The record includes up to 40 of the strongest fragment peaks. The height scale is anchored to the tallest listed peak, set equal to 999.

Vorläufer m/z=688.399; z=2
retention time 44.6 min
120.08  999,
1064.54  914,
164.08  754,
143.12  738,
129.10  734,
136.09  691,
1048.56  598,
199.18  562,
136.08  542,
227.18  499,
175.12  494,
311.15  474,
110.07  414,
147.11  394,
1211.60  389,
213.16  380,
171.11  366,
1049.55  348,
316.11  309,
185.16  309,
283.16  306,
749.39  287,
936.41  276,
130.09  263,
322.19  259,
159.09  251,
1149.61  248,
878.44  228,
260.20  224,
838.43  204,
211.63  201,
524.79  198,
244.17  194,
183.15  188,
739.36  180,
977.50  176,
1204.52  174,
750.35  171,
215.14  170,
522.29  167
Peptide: ILTPLVSLDTPGK, carrying a sodium ion in place of a proton (+21.982 Da) at an undetermined site
Est. probability: 40%
Other possibilities: -
Annotation:
129.10	y(1)-H2O
1048.56	y(10)
199.18	a(2)
227.18	b(2)
147.11	y(1)
130.09	y(1)-NH3
1149.61	y(11)
838.43	y(8)
524.79	y(10)^2
739.36	y(7)

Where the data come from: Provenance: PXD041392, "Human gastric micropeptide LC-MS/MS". The sample analysed here came from Homo sapiens. The sample: extract: 3-10 kDa ultrafiltration fraction. Peptides were generated by digestion with trypsin. The spectra come from Orbitrap Fusion Lumos, and fragmentation was by HCD.